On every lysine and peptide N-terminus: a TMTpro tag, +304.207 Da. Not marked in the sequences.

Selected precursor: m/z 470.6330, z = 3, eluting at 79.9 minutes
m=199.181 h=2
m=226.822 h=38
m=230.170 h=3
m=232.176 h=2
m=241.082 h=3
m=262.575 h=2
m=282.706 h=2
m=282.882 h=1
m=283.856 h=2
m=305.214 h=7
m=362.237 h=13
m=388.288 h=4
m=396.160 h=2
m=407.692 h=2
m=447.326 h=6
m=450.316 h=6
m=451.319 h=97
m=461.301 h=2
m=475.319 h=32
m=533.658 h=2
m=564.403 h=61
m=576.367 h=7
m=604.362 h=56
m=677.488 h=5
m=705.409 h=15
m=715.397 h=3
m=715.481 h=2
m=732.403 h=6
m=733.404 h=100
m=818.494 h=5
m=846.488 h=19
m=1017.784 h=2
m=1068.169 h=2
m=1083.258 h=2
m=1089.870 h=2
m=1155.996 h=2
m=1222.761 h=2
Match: GLEELLK, very strong
Modifications: only the fixed ones
Formula: C52[13C]14H114N10[15N]4O18
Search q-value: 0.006
Observed mass: 1408.877 Da
Peaks accounted for:
m=199.181 h=2 = none
m=226.822 h=38 = none
m=230.170 h=3 = none
m=232.176 h=2 = none
m=241.082 h=3 = none
m=262.575 h=2 = none
m=282.706 h=2 = y2++
m=282.882 h=1 = none
m=283.856 h=2 = none
m=305.214 h=7 = whole tag
m=362.237 h=13 = b1+
m=388.288 h=4 = none
m=396.160 h=2 = none
m=407.692 h=2 = none
m=447.326 h=6 = a2+
m=450.316 h=6 = none
m=451.319 h=97 = y1+
m=461.301 h=2 = none
m=475.319 h=32 = b2+
m=533.658 h=2 = none
m=564.403 h=61 = y2+
m=576.367 h=7 = a3+
m=604.362 h=56 = b3+
m=677.488 h=5 = y3+
m=705.409 h=15 = a4+
m=715.397 h=3 = b4-H2O+
m=715.481 h=2 = none
m=732.403 h=6 = none
m=733.404 h=100 = b4+
m=818.494 h=5 = a5+
m=846.488 h=19 = b5+
m=1017.784 h=2 = none
m=1068.169 h=2 = none
m=1083.258 h=2 = none
m=1089.870 h=2 = none
m=1155.996 h=2 = none
m=1222.761 h=2 = none

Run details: Proteolysis was carried out with trypsin. Data were collected on Orbitrap Fusion Lumos.